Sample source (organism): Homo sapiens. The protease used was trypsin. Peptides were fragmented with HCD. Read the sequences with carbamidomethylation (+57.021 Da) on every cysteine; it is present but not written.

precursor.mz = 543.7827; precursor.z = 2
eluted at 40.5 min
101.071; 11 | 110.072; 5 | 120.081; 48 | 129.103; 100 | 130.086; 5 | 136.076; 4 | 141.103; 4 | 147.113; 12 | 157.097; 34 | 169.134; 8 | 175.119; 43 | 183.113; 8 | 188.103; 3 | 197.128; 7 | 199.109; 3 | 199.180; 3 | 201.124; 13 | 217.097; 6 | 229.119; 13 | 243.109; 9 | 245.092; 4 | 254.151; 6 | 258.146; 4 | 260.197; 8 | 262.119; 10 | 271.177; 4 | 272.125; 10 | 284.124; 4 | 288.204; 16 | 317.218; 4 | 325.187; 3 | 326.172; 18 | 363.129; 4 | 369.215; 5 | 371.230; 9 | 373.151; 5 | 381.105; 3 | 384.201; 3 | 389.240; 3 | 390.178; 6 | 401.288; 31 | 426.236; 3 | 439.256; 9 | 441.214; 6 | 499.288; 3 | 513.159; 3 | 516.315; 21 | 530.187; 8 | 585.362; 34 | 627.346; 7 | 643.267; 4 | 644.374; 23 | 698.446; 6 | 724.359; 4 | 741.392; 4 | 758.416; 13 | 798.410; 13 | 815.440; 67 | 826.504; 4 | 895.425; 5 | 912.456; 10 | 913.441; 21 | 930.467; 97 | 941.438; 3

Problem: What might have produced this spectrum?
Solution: (carb)-LDGNQDLIR, very strong, 99%

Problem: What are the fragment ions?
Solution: 129.103 a1; 930.467 y8; 815.440 y7; 175.119 y1; 157.097 b1; 401.288 y3; 644.374 y5; 516.315 y4; 913.441 y8-17; 288.204 y2; 201.124 internal DL-28; 758.416 y6; 229.119 internal DL; 798.410 y7-17; 101.071 imm Q; 272.125 b2; 243.109 internal NQ; 627.346 y5-17; 895.425 b8-17; 741.392 y6-17; 271.177 y2-17; 499.288 y4-17

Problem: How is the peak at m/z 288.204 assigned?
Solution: The ion observed at m/z 288.204 is y2. It represents the last 2 residues (IR), charge 1+.

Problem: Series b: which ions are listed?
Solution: b1 and b2.

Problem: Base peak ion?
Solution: m/z 129.103, ion a1, the first residue (L), charge 1+, minus CO.